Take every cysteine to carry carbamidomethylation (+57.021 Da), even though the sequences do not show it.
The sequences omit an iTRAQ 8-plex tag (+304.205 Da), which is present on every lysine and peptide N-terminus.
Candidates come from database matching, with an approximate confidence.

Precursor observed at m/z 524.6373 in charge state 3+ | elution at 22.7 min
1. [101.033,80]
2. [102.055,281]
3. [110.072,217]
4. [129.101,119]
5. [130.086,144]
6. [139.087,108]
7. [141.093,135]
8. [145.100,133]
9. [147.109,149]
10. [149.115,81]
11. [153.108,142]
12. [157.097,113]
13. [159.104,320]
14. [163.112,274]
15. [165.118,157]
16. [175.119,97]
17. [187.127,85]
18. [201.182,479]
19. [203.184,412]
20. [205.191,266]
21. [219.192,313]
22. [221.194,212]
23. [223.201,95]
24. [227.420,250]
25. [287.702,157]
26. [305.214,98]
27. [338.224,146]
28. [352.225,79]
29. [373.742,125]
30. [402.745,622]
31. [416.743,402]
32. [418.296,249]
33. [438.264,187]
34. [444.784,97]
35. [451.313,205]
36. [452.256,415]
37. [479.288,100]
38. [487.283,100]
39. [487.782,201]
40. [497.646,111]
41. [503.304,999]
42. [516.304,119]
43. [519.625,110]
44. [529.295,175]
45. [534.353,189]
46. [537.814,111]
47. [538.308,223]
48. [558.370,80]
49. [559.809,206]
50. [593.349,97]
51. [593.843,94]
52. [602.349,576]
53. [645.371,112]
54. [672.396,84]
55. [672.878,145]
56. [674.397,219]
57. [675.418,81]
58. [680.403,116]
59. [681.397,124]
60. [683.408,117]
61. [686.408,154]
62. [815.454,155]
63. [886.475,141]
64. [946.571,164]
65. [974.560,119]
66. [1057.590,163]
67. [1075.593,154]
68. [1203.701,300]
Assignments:
- 451.31: y(1)
- 418.30: b(1)
- 287.70: b(2)^2
- 352.23: b(3)^2
- 416.74: b(4)^2
- 452.26: b(5)^2
- 974.56: b(6)
- 487.78: b(6)^2
- 534.35: y(2)-64
- 686.41: b(3)-17
- 815.45: b(4)-17
- 1057.59: b(7)-64
- 503.30: prec-64^3
- 102.06: imm E
- 305.21: cleaved tag
Best match: LREEAAM[Oxidation]K
Confidence: 99%
Modifications: oxidation on M7 | Formula: C53[13C]14H118N18[15N]2O20S | Calculated mass: 1570.8962 Da | Backbone bonds with an ion: 7 of 7 | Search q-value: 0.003 | Organism: Capra hircus | Measured neutral mass: 1570.890 Da | Stretches of unproven order: none

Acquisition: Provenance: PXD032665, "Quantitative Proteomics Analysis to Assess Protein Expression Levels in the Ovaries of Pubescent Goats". Sample origin: Capra hircus. Ovarian proteins extracted, trypsin digested, iTRAQ labelled and pooled; Easy-nLC 1200 C18 nano-LC (60 min gradient) coupled to Orbitrap Exploris 480, nano-ESI positive, data-dependent acquisition with HCD. Recorded for this sample: strain: Anhui white goat; material: ovary; itraq mix: prepubertal and pubertal ovaries. The peptides come from proteins digested with trypsin.